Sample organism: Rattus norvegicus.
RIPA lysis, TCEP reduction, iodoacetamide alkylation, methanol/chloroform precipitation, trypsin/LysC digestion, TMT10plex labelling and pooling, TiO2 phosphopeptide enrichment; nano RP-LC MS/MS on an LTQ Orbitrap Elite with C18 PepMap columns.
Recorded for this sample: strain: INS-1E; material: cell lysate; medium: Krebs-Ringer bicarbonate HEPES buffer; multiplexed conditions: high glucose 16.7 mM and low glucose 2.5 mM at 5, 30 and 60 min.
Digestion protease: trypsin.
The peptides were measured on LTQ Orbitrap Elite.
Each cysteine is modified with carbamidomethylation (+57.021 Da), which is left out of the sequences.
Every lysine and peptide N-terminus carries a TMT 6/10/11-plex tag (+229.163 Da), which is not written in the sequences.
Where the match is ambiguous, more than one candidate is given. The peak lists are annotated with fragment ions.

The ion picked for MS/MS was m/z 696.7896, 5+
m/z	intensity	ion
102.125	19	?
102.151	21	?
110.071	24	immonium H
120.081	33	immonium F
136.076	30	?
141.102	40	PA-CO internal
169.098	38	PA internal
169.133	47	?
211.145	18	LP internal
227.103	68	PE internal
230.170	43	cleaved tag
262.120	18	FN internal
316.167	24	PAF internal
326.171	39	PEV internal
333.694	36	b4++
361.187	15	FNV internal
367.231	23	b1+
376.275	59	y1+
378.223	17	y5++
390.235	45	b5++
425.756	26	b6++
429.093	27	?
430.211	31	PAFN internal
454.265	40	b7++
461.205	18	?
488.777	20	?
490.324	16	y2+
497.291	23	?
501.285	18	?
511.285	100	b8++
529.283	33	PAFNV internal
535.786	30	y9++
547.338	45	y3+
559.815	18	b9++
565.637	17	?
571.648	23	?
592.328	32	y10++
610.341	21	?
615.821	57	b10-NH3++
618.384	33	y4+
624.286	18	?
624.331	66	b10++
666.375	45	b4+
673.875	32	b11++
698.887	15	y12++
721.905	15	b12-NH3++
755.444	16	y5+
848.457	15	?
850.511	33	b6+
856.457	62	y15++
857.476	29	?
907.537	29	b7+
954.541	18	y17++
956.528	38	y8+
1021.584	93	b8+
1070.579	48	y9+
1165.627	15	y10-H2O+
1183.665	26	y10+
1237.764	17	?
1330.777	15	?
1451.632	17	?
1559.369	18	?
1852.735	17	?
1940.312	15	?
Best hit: HIADLAGNPEVILPVPAFNVINGGSHAGNK
Match confidence: 0.99
Modified residues: only the fixed ones
Monoisotopic mass: 3478.9091 Da
Precursor error: +0.7 ppm
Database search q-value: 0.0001
Order taken from the database: I2-D4, P14-V15, P16-F18, N19-V20, G23-S25